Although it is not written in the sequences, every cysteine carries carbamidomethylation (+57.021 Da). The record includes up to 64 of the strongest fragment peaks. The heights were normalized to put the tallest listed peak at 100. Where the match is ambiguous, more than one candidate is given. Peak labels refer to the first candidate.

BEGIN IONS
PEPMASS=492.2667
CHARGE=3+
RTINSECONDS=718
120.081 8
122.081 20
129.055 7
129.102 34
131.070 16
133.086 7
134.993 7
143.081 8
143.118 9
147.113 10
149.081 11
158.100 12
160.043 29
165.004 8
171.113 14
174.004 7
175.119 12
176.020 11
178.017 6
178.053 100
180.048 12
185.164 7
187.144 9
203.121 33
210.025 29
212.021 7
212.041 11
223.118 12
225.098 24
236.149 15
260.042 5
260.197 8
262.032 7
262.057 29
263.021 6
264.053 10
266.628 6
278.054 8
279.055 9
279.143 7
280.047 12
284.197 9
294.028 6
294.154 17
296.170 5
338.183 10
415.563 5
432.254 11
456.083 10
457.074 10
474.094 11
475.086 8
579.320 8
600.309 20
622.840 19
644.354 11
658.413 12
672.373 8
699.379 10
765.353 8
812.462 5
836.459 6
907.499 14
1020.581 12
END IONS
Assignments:
y1 +K: 147.113
y6: 836.459
y7 +A: 907.499
y8 +L: 1020.581
y9++ +H: 579.320
y10++ +S: 622.840
y10+++: 415.563
y11++ +V: 672.373
y1-H2O: 129.102
a2: 203.121
F immonium: 120.081
Sequence: MVSHLAEEFKRK
Probability correct: 0.90
Chemical formula: C65H107N19O18S; Cleavages seen: 7 of 11; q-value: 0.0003

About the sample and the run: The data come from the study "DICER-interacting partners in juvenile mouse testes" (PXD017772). This one is from Mus musculus. Recorded for this sample: material: testis lysate; time: 17-18 days postpartum; treatment: anti-DICER immunoprecipitation; extract: immunoprecipitate, on-bead trypsin digest. The proteins were cleaved with trypsin. The instrument was Q Exactive HF-X, and the fragmentation method was HCD.